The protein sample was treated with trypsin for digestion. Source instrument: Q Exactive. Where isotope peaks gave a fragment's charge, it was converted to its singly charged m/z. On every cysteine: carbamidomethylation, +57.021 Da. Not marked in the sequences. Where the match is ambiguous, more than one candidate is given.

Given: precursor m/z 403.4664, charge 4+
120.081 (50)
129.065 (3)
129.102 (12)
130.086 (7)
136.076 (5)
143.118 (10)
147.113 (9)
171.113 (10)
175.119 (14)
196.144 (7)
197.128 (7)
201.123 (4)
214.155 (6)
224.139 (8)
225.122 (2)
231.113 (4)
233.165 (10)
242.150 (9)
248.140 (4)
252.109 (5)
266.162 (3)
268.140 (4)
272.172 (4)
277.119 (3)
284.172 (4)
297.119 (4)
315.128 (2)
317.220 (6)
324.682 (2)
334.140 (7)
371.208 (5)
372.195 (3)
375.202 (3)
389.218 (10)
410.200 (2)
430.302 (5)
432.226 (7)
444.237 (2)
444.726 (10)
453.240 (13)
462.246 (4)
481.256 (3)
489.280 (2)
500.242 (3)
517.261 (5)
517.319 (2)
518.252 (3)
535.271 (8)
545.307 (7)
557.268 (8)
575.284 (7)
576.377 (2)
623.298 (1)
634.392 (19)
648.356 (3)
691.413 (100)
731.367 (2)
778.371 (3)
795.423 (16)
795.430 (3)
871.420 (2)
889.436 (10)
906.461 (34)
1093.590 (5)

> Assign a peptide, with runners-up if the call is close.
1. QLFEGLQFLHNHK: 0.99

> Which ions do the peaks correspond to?
y1 at 147.11 | y2 at 284.17 | y4 at 535.27 | y4^2 at 268.14 | y5 at 648.36 | y5^2 at 324.68 | y6 at 795.42 | y7^2 at 462.25 | y9 at 1093.59 | b2 at 242.15 | b3 at 389.22 | b5 at 575.28 | y1-H2O at 129.10 | y1-NH3 at 130.09 | y2-H2O at 266.16 | y4-H2O at 517.26 | y7-NH3 at 906.46 | b2-H2O at 224.14 | b2-NH3 at 225.12 | b3-H2O at 371.21 | b3-NH3 at 372.20 | b5-H2O at 557.27 | a2 at 214.16 | internal FEG at 334.14 | immonium F at 120.08

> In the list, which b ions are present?
b2, b3 and b5.

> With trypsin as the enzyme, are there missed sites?
Missed cleavages: none.

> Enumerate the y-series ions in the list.
y1, y2, y4, y5, y6, y7 and y9.